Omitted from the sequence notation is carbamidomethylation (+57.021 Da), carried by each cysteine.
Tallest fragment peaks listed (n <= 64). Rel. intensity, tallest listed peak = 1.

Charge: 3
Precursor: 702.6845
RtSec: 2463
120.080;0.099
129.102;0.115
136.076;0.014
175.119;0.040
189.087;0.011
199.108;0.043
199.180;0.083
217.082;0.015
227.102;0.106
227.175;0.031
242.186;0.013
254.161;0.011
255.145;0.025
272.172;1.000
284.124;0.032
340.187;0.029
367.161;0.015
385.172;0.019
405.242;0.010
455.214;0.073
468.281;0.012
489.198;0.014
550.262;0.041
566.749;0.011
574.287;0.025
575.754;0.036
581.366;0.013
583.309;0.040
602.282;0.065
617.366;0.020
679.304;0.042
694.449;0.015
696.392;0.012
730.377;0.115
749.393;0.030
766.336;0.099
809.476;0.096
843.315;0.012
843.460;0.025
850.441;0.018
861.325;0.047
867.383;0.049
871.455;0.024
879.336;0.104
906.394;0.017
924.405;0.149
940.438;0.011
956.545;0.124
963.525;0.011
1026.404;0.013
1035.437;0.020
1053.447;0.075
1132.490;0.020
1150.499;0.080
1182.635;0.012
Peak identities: 175.119 (y1 +R) | 272.172 (y2 +P) | 550.262 (y4 +YD) | 679.304 (y5 +E) | 766.336 (y6 +S) | 867.383 (y7 +T) | 924.405 (y8 +G) | 1053.447 (y9 +E) | 1150.499 (y10 +P) | 575.754 (y10²⁺) | 940.438 (y16²⁺) | 227.175 (b2 +II) | 581.366 (b5 +KPE) | 694.449 (b6 +I) | 809.476 (b7 +D) | 405.242 (b7²⁺) | 956.545 (b8 +F) | 1182.635 (b10 +PE) | 254.161 (y2-H2O) | 255.145 (y2-NH3) | 906.394 (y8-H2O) | 1035.437 (y9-H2O) | 1132.490 (y10-H2O) | 566.749 (y10-H2O²⁺) | 583.309 (b10-NH3²⁺) | 199.180 (a2) | 189.087 (int TS) | 199.108 (int PE-CO) | 217.082 (int SE) | 227.102 (int PE) | 242.186 (int IK) | 284.124 (int PEG) | 340.187 (int PEI) | 385.172 (int PEGT) | 455.214 (int PEID) | 468.281 (int IKPE) | 489.198 (int DFPE) | 602.282 (int PEIDF) | 120.080 (Imm-F) | 136.076 (Imm-Y)
ID: IIKPEIDFPEGTSEYDPR
Confidence in the match: 0.99
Other candidates: none
Elemental formula: C95H144N22O32; Theoretical neutral mass: 2105.0317 Da; Precursor mass error: -0.0 ppm; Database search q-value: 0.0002; Neutral mass: 2105.032 Da; Termini: one end was not made by the enzyme; Order not shown by the fragments: K3-E5, Y15-D16

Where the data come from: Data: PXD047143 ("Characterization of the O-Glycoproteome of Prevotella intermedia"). The analysed material came from Prevotella intermedia ATCC 25611 = DSM 20706. The digesting enzyme was trypsin. Acquisition instrument: Orbitrap Fusion Lumos.